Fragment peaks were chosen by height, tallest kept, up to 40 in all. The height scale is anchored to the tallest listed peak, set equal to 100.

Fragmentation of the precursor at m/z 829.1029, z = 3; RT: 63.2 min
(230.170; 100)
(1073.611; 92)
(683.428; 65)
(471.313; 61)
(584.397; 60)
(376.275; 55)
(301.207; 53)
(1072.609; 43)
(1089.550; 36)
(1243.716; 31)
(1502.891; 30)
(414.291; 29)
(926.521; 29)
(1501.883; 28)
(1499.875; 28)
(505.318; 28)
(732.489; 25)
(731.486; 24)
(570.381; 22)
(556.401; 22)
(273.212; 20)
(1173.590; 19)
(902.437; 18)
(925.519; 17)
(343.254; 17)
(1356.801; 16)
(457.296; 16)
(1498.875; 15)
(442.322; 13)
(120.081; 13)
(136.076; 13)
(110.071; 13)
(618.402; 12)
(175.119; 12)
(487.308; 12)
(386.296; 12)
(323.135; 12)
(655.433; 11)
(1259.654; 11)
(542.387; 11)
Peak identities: 230.170 (whole tag) | 683.428 (b5) | 1173.590 (y10) | 902.437 (y7) | 343.254 (b1) | 136.076 (Imm-Y) | 175.119 (y1) | 487.308 (b3) | 655.433 (a5)
Leading candidate: (tmt)-LGSPVPSC(cam)SVVGTISSYYVQR
Posterior probability: 90%
Calculated monoisotopic mass: 2484.2886 Da
Mass error: -0.7 ppm
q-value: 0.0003
Species: Mus musculus
Order not shown by the fragments: G2-S3, P4-V5, P6-V11, G12-I14, S15-Q20

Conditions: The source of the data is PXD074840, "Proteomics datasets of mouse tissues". Species: Mus musculus. Tissue-resolved proteome and N-glycoproteome atlas of adult male and female C57BL/6N mice across many tissues. Each tissue was analysed as a TMT 11-plex set of five males and five females plus a pooled reference. Experimental condition: strain: C57BL/6N; sex: male and female mixed in TMT set. Proteins were cut into peptides with trypsin. Data were collected with HCD fragmentation on Orbitrap Exploris 240.